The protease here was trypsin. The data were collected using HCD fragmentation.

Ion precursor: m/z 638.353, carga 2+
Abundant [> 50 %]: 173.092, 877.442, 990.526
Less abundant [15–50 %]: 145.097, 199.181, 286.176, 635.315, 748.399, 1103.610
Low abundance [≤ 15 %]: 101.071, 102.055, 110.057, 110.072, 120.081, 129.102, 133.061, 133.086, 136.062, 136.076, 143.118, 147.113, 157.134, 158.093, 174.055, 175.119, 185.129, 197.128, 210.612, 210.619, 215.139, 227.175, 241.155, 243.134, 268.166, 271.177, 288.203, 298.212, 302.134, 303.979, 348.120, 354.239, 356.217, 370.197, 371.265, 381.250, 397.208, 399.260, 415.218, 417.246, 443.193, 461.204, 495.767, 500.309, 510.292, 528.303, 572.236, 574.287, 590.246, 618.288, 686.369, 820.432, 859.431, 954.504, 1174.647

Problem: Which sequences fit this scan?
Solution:
1. TALLELW(+31.99)ELR (0.90)

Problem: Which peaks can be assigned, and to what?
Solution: {"877.442": "y6", "173.092": "b2", "990.526": "y7", "748.399": "y5", "145.097": "a2", "286.176": "b3", "1103.610": "y8", "199.181": "int. LL-28", "635.315": "y4", "175.119": "y1", "288.203": "y2", "618.288": "y4-17", "227.175": "int. LL", "859.431": "y6-18", "243.134": "int. LE", "417.246": "y3", "268.166": "b3-18", "185.129": "int. AL", "215.139": "int. LE-28", "356.217": "int. LLE", "399.260": "b4", "157.134": "int. AL-28", "1174.647": "y9", "371.265": "a4", "510.292": "b5-18", "528.303": "b5", "298.212": "int. ALL", "461.204": "int. ELW(+31.99)", "102.055": "imm(E)", "348.120": "int. W(+31.99)E", "271.177": "y2-17", "158.093": "y1-17", "590.246": "int. ELW(+31.99)E", "495.767": "y7^2+", "443.193": "int. ELW(+31.99)-18", "381.250": "b4-18", "574.287": "int. LELW(+31.99)", "500.309": "a5"}

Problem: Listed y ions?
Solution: y1, y2, y3, y4, y5, y6, y7, y8 and y9.

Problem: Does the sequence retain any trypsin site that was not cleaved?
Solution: None were missed.

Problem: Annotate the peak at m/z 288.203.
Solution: m/z 288.203: y2, the last 2 residues (LR), charge 1+.